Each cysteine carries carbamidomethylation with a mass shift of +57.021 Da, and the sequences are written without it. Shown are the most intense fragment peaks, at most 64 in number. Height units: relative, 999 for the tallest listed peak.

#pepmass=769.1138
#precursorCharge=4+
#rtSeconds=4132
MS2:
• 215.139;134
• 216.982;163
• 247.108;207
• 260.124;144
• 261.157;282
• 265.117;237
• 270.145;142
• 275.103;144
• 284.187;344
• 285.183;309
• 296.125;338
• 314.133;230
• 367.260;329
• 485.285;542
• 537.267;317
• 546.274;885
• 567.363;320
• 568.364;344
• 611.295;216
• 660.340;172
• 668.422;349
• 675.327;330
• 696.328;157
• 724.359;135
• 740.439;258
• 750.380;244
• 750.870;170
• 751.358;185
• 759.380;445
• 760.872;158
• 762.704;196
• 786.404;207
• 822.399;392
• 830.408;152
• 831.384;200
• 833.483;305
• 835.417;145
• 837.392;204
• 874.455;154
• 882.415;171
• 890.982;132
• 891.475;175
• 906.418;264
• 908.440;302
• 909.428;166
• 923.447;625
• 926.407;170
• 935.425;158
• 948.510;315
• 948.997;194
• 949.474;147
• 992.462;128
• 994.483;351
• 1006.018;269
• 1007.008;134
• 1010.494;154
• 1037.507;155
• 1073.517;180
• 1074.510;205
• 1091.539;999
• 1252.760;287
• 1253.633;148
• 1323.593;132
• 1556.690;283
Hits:
  TASIDSNQEPYAHAAPESIPATFEDAVNK, 0.90
Mods: none
Elemental formula: C133H201N35O49
Intensity explained: 46%
From protein: NAD-dependent malic enzyme, mitochondrial (Me2, Q99KE1)
Protein's organism: Mus musculus
Neutral mass: 3072.426 Da
Order not fixed by the main ion series: T1-S3, I4-H13, P16-S18, E24-V27, N28-K29
Peak annotations: 260.12 b3+, 261.16 y2+, 270.15 internal PAT, 296.13 internal PES-H2O, 314.13 internal PES, 537.27 y10-H2O++, 546.27 y10++, 611.30 internal PYAHAA, 675.33 y6+, 750.38 y14-H2O++, 750.87 y14-NH3++, 759.38 y14++, 822.40 y7+, 830.41 y16++, 906.42 y8-NH3+, 923.45 y8+, 926.41 b18-H2O++, 935.43 b18++, 994.48 y9+, 1073.52 y10-H2O+, 1074.51 y10-NH3+, 1091.54 y10+, 1556.69 b15+

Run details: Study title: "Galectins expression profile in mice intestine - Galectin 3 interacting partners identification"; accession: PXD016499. Sample source (organism): Mus musculus. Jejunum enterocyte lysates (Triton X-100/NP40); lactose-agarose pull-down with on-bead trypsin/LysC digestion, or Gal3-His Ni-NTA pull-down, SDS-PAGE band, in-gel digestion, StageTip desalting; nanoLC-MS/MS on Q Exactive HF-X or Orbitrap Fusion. Recorded for this sample: strain: C57BL/6; material: jejunum enterocytes. The digest was prepared with trypsin. Fragmentation | HCD.